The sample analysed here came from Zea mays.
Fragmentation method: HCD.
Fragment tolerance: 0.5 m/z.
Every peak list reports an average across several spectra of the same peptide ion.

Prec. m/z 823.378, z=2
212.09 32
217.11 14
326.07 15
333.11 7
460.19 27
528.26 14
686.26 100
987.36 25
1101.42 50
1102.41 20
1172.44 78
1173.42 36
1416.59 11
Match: QTMIANDDAPENQAK 0.90
PTMs: none
Chemical formula: C66H108N20O27S
Bond coverage: 6 of 14
Order not shown by the fragments: Q1-T2, M3-I4, D7-A9, P10-E11, N12-K15
Ion assignments: 212.09: b2-H2O, 333.11: a3, 460.19: y4, 528.26: b5-NH3, 686.26: y6, 987.36: y9, 1101.42: y10, 1102.41: y10 isotope, 1172.44: y11, 1173.42: y11 isotope, 1416.59: y13